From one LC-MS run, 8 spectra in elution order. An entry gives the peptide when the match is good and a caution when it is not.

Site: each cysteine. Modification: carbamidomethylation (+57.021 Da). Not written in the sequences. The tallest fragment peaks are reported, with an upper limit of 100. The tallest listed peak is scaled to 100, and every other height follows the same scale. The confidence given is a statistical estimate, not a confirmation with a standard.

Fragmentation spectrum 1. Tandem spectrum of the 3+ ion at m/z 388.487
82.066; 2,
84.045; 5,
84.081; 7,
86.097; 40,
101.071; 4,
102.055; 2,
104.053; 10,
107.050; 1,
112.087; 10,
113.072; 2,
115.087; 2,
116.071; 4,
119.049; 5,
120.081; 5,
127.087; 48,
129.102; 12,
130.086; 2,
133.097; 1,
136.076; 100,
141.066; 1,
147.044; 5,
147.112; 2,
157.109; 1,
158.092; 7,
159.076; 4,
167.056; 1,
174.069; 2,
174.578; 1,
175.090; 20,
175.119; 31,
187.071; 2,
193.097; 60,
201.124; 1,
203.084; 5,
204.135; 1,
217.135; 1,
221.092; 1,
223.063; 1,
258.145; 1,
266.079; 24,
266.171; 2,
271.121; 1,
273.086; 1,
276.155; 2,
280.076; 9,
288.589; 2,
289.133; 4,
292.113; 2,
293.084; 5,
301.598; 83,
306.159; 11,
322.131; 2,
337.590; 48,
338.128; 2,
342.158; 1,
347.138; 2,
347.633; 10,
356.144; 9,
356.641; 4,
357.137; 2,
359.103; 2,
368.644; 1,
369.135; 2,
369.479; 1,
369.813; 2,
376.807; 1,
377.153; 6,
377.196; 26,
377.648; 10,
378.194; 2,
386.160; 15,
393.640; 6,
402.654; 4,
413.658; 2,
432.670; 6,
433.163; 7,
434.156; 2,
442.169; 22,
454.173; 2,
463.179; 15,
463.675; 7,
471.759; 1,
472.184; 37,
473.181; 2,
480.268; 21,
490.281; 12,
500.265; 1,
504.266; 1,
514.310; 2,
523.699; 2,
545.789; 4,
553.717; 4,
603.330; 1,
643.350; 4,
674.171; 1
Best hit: GYGDQDLAMR with a calcium ion in place of two protons (+37.947 Da); the site is not settled, probability 0.90
Explained peaks: 84.045 immonium Q-17 | 86.097 immonium L/I | 101.071 immonium Q | 104.053 immonium M | 112.087 immonium R-17 | 136.076 immonium Y | 157.109 y1-18 | 158.092 y1-17 | 175.119 y1 | 193.097 a2 | 203.084 b2-18 | 221.092 b2 | 289.133 y2-17 | 306.159 y2 | 322.131 y5^2 | 369.479 y9^3 | 369.813 y9^3 iso1 | 377.153 y6-18^2 | 377.196 y3 | 377.648 y6-17^2 | 386.160 y6^2 | 463.179 y8-18^2 | 463.675 y8-17^2 | 472.184 y8^2 | 490.281 y4 | 553.717 y9^2 | 674.171 b6

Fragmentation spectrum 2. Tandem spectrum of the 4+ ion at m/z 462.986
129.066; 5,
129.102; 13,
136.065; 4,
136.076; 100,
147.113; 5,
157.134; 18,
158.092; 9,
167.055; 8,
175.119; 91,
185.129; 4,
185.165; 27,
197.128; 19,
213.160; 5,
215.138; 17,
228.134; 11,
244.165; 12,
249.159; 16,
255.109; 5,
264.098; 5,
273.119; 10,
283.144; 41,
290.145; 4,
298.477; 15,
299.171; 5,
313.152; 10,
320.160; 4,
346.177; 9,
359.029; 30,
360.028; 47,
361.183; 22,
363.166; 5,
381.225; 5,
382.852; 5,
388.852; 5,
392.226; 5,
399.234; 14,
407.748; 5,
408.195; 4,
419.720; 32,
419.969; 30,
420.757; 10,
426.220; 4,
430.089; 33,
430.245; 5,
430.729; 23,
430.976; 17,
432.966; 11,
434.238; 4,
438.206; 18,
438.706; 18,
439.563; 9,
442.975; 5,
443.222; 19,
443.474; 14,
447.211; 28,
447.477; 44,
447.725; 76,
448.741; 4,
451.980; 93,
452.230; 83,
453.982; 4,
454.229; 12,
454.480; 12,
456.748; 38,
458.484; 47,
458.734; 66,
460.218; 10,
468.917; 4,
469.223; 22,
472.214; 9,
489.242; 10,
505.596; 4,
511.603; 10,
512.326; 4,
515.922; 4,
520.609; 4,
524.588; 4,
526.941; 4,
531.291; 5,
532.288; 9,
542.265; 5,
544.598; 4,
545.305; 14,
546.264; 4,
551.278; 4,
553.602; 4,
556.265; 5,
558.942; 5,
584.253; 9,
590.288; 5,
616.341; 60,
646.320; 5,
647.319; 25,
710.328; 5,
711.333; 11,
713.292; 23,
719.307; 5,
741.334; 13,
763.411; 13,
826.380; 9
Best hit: no peptide assigned

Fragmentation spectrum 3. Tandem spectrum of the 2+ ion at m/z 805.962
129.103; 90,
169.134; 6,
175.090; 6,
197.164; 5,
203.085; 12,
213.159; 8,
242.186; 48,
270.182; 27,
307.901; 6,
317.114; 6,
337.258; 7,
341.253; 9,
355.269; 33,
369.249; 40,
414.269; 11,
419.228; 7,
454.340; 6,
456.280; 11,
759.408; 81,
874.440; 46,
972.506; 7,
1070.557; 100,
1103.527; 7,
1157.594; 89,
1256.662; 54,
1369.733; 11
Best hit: IKIVSPVN[Deamidated]GTAQNLR, probability 0.90
Explained peaks: 213.159 int. IV | 242.186 b2 | 337.258 b3-18 | 341.253 int. KIV | 355.269 b3 | 369.249 b7^2 | 454.340 b4 | 759.408 y7 | 874.440 y8 | 1070.557 y10 | 1157.594 y11 | 1256.662 y12 | 1369.733 y13

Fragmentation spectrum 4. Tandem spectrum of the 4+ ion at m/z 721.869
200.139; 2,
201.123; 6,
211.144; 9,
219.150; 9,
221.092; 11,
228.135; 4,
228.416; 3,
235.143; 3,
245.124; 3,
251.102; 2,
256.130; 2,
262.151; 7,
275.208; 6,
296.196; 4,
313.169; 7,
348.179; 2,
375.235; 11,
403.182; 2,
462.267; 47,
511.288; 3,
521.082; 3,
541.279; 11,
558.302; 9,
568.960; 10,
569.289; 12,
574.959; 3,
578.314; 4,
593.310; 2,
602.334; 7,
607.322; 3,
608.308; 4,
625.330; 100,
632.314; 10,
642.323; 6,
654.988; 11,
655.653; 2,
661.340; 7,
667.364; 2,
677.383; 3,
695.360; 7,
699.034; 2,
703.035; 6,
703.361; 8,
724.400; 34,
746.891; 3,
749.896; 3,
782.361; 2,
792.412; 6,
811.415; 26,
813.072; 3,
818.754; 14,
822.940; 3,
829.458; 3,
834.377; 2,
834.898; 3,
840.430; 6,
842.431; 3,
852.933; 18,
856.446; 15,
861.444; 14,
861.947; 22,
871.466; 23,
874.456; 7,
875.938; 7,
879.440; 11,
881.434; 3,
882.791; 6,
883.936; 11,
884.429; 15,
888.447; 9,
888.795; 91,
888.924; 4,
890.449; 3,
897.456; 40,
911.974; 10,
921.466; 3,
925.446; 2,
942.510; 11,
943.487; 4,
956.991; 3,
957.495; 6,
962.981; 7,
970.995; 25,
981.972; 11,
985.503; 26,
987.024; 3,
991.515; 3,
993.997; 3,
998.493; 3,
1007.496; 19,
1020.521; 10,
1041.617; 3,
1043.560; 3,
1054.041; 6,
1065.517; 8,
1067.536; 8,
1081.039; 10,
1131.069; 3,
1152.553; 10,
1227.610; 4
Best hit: GYPLLD[Dehydrated]HHFTPRPGAAETAFVYSISR, probability 0.85; else none of these, probability 0.15
Explained peaks: 201.123 int. SI | 211.144 int. PL | 221.092 b2 | 245.124 y2-17 | 251.102 int. YS | 262.151 y2 | 313.169 y5^2 | 375.235 y3 | 462.267 y4 | 558.302 int. PLLD[Dehydrated]H | 607.322 y5-18 | 625.330 y5 | 695.360 int. PLLD[Dehydrated]HH | 703.035 y19^3 | 724.400 y6 | 818.754 y22^3 | 852.933 y16-17^2 | 856.446 y23^3 | 861.444 y16^2 | 861.947 y16^2 iso1 | 871.466 y7 | 888.795 y24^3 | 911.974 y17^2 | 921.466 b17^2 | 942.510 y8 | 962.981 b18-18^2 | 985.503 y18^2 | 998.493 b19-18^2 | 1007.496 b19^2 | 1043.560 y9 | 1054.041 y19^2 | 1081.039 b20^2 | 1227.610 y22^2

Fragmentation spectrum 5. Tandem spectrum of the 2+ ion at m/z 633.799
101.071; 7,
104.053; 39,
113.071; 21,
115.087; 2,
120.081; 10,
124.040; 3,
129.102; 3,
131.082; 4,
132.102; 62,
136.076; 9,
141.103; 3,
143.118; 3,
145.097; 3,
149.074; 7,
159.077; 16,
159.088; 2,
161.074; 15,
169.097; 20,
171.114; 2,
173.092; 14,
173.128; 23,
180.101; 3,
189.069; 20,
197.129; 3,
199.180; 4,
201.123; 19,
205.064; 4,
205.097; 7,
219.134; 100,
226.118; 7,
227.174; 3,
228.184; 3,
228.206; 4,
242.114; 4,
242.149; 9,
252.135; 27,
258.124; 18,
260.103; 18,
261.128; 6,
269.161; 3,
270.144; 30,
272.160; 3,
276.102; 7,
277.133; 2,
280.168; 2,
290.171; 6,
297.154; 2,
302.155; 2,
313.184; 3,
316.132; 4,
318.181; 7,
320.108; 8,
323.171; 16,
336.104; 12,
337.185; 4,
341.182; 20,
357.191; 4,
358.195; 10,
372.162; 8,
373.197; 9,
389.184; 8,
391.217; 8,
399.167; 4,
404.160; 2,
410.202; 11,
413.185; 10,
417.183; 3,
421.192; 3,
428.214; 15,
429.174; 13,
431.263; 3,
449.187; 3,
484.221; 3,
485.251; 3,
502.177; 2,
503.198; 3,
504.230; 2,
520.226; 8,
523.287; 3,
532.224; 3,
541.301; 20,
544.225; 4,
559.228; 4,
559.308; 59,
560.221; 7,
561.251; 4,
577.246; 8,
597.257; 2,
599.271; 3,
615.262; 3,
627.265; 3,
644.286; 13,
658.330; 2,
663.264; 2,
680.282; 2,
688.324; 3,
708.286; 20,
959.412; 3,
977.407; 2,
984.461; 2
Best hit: GM[Oxidation]MQLMPATASL, probability 0.50; else GMM[Oxidation]QLMPATASL, probability 0.45
The fragments leave the site open.
Explained peaks, taking the likeliest candidate: 101.071 immonium Q | 104.053 immonium M | 132.102 y1 | 201.123 y2-18 | 205.064 b2 | 219.134 y2 | 252.135 int. PAT-18 | 270.144 int. PAT | 272.160 y3-18 | 290.171 y3 | 336.104 b3 | 341.182 int. PATA | 391.217 y4 | 428.214 int. PATAS | 504.230 int. MQLM | 520.226 int. M[Oxidation]MQL | 541.301 y6-18 | 559.308 y6 | 560.221 b5-17 | 577.246 b5 | 644.286 b6-64 | 708.286 b6 | 959.412 b9-18 | 984.461 b10-64

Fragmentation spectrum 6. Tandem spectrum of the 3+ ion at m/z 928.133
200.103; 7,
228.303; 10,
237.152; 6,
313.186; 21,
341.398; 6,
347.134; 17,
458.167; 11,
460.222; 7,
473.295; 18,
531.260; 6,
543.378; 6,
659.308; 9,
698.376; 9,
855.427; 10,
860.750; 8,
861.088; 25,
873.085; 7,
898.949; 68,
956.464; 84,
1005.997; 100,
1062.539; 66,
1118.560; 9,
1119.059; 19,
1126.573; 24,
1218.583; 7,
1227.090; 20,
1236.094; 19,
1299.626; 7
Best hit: IAQW[Dioxidation]QLVDSNAEALSFFELDAARR, probability 0.40; else none of these, probability 0.60
Explained peaks: 200.103 int. AQ | 237.152 y4^2 | 313.186 b3 | 347.134 int. QW[Dioxidation] | 460.222 int. W[Dioxidation]QL | 473.295 y4 | 531.260 b4 | 659.308 b5 | 698.376 y12^2 | 855.427 y15^2 | 898.949 y16^2 | 956.464 y17^2 | 1005.997 y18^2 | 1062.539 y19^2 | 1126.573 y20^2 | 1227.090 y21-17^2 | 1299.626 y22^2

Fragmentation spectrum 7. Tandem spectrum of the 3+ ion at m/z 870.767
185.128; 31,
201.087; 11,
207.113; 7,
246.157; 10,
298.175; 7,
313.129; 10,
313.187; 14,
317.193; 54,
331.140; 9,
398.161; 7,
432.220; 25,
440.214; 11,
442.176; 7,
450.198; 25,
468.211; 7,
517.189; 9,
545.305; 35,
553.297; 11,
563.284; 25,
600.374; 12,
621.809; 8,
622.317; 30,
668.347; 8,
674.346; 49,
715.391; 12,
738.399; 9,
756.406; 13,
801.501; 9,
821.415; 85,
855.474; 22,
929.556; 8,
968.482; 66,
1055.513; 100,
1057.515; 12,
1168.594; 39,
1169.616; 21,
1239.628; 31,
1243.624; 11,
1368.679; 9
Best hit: IAQW[Oxidation]QLVDSNAEALSFFELDAAR, probability 0.70; else none of these, probability 0.30
Explained peaks: 185.128 b2 | 201.087 int. AE | 246.157 y2 | 313.187 b3 | 317.193 y3 | 331.140 int. QW[Oxidation] | 432.220 y4 | 545.305 y5 | 674.346 y6 | 738.399 b6-18 | 756.406 b6 | 821.415 y7 | 855.474 b7 | 968.482 y8 | 1055.513 y9 | 1168.594 y10 | 1239.628 y11 | 1368.679 y12

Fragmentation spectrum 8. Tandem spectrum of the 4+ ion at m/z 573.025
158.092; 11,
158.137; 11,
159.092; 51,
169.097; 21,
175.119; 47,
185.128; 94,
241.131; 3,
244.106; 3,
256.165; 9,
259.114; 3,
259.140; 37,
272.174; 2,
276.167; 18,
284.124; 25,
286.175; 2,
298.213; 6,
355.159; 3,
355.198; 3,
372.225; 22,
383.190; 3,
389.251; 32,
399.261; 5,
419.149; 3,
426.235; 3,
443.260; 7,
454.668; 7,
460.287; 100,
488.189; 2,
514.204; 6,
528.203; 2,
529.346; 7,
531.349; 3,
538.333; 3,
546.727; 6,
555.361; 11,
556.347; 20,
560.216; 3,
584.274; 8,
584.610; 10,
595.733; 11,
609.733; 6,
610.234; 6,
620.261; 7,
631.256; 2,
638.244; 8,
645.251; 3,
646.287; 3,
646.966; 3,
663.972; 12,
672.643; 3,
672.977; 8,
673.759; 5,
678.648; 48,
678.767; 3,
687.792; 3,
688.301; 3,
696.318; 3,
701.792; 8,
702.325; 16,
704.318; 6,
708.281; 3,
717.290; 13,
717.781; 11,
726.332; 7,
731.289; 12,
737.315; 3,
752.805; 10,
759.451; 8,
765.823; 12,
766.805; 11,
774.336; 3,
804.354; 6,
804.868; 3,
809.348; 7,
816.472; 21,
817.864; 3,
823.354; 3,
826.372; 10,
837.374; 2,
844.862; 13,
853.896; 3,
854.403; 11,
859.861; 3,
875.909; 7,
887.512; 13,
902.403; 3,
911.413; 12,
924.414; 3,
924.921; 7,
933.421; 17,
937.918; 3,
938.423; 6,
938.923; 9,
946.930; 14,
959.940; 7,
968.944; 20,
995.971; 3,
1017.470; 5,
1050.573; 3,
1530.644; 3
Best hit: ALAPADVAESEFYAGWIALTR with a calcium ion in place of two protons (+37.947 Da) (unlocalised), probability 0.90
Explained peaks: 158.092 y1-17 | 159.092 immonium W | 169.097 int. AP | 175.119 y1 | 185.128 b2 | 244.106 int. GW | 256.165 b3 | 259.140 y2-17 | 276.167 y2 | 284.124 int. PAD | 286.175 int. ALT | 298.213 int. IAL | 355.159 int. APAD | 372.225 y3-17 | 383.190 int. PADV | 389.251 y3 | 399.261 int. IALT | 443.260 y4-17 | 460.287 y4 | 555.361 y5-18 | 556.347 y5-17 | 726.332 y12^2 | 759.451 y6 | 816.472 y7 | 817.864 y14-17^2 | 826.372 y14^2 | 875.909 y15^2 | 887.512 y8 | 924.414 y16-18^2 | 933.421 y16^2 | 959.940 y17-18^2 | 968.944 y17^2 | 1017.470 y18^2 | 1050.573 y9 | 1530.644 b15

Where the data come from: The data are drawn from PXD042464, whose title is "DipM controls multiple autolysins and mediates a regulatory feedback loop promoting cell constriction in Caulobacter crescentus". Origin (species): Caulobacter vibrioides. Sample conditions: strain: NA1000 derivative; material: cells; extract: anti-FLAG co-immunoprecipitation after formaldehyde crosslinking. Protease for the digest: trypsin. The measurements used Q Exactive Plus as the mass spectrometer and HCD for fragmentation.